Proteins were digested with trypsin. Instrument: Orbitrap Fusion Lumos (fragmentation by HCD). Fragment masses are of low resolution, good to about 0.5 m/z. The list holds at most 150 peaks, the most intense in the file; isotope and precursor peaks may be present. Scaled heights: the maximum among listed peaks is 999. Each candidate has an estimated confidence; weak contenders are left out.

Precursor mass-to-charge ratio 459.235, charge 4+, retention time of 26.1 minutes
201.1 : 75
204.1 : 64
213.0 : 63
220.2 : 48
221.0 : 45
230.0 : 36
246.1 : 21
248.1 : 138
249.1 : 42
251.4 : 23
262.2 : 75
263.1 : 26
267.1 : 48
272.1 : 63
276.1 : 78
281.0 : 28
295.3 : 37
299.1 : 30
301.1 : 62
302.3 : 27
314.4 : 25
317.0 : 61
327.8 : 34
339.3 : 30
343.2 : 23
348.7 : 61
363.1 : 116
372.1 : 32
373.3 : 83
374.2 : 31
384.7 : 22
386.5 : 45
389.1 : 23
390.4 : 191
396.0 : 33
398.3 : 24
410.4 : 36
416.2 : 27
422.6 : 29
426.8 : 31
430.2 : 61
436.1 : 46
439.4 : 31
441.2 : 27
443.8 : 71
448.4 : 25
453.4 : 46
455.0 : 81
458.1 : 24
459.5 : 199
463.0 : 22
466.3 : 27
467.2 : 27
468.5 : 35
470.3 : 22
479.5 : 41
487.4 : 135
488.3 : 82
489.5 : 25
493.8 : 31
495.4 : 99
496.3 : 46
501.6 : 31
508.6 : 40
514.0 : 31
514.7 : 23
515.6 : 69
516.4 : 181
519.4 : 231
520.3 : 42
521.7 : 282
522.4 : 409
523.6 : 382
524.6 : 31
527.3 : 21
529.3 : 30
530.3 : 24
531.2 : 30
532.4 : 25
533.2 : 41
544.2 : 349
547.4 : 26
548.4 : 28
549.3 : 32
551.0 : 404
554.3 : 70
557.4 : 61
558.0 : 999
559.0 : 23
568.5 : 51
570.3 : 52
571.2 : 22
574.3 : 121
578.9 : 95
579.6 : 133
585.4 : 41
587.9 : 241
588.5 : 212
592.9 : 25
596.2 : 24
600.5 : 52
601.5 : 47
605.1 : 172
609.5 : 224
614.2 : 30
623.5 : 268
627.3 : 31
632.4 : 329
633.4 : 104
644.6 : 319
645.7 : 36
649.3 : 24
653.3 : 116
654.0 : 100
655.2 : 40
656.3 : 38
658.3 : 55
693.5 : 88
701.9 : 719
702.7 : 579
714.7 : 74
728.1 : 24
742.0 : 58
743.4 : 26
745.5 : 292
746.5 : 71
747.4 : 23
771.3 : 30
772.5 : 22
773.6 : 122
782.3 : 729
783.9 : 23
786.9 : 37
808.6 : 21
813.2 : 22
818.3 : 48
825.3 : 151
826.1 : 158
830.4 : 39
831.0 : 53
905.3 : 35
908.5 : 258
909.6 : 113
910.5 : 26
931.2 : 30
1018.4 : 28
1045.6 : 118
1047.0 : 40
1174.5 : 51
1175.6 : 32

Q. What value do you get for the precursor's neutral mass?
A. From (m/z − 1.00728) × 4 we get 1832.911 Da.

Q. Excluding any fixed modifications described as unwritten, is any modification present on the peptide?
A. Yes, the peptide bears carbamidomethylation on C4.

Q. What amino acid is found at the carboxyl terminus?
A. Arginine (R)

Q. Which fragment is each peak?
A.
- 262.2: y2
- 390.4: y3
- 519.4: y4
- 632.4: y5
- 745.5: y6
- 908.5: y7
- 1045.6: y8
- 587.9: y9²⁺
- 644.6: y10²⁺
- 701.9: y11²⁺
- 782.3: y12²⁺
- 521.7: y12³⁺
- 825.3: y13²⁺
- 551.0: y13³⁺
- 574.3: y14³⁺
- 272.1: b3
- 578.9: y9-H2O²⁺
- 373.3: y3-NH3 or y6²⁺
- 520.3: y4+i
- 633.4: y5+i
- 746.5: y6+i
- 909.6: y7+i

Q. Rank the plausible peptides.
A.
- LASC[Carbamidomethyl]DIEHYLLEKSR (0.99)

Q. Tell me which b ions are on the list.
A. b3.

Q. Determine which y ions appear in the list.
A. y2, y3, y4, y5, y6, y7, y8, y9, y10, y11, y12, y13 and y14.

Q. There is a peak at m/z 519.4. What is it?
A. m/z 519.4 = y4; the last 4 residues (EKSR), charge 1+.

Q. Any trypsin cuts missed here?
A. Number missed: 1, directly after K13.